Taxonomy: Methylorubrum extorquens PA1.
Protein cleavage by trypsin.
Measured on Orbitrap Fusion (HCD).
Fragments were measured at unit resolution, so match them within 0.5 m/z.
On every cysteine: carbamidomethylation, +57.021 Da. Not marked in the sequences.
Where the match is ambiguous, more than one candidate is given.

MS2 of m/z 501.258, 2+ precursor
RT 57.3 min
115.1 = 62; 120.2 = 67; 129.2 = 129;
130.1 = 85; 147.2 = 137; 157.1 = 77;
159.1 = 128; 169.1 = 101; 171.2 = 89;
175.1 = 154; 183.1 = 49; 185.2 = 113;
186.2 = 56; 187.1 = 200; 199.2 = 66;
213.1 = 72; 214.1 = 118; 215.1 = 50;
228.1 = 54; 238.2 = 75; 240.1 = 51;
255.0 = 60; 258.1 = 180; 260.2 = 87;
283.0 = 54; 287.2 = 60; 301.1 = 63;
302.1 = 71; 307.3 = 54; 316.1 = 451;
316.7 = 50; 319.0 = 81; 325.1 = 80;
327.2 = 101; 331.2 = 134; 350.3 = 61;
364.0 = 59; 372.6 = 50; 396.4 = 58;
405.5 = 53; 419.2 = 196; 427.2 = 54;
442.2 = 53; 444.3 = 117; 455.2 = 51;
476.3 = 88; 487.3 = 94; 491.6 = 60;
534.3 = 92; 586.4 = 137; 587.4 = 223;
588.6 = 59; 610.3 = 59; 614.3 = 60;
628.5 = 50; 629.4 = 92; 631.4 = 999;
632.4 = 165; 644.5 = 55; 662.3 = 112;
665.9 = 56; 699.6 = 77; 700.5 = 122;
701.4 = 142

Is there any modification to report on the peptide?
No, none.

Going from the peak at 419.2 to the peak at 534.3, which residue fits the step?
The step is 115.1; aspartate (D) has residue mass 115.0 and matches it.

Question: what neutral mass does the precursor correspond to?
1000.501 Da, the result of (m/z minus 1.00728) times 2.

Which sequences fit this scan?
EGALPDLMR - confident, 99%

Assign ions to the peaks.
y(1) 175.1 | y(3) 419.2 | y(4) 534.3 | y(5) 631.4 | y(5)^2 316.1 | b(2) 187.1 | b(3) 258.1 | y(1)-H2O 157.1 | y(5)-NH3 614.3 | b(2)-H2O 169.1 | b(3)-H2O 240.1 | a(2) 159.1 | y(5) iso1 632.4

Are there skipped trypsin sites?
None.

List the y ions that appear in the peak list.
y1, y3, y4 and y5.